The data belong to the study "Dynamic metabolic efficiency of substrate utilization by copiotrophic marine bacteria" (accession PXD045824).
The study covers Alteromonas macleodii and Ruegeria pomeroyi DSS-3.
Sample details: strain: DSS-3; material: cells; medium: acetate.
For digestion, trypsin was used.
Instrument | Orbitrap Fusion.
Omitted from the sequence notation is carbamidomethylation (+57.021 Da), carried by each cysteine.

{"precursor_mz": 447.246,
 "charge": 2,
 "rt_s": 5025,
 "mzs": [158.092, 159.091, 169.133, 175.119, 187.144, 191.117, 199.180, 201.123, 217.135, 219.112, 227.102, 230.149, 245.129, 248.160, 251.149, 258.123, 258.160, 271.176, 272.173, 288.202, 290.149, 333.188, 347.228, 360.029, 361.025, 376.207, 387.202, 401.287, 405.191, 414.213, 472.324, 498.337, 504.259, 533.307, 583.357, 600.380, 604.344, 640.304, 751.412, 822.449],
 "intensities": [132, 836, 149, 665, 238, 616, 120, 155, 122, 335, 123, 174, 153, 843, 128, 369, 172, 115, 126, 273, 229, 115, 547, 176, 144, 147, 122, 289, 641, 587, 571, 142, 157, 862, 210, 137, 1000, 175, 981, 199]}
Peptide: AAFAWVTK
Confidence in the match: high, 99%
PTMs: none
Formula: C44H64N10O10
Monoisotopic mass: 892.4807 Da
Share of listed intensity explained: 62%
Backbone bonds with an ion: 6 of 7
Organism: Ruegeria pomeroyi
Neutral mass: 892.477 Da
Residues whose order the peaks leave open: T7-K8
Identified fragments: immonium W at 159.091; internal AF-CO at 191.117; internal VT at 201.123; internal AF at 219.112; y2-H2O at 230.149; y2 at 248.160; internal AW at 258.123; b3 at 290.149; y3 at 347.228; y6 2+ at 376.207; internal WVT at 387.202; internal FAW at 405.191; internal FAWV at 504.259; y4 at 533.307; y5 at 604.344; y6 at 751.412; y7 at 822.449
Probable co-eluting peptide: YLHPEVQALIR [z=3] - y1 at 175.119; y2 at 288.202; y3 at 401.287; b3 at 414.213; y4 at 472.324; y5 at 600.380; b5 at 640.304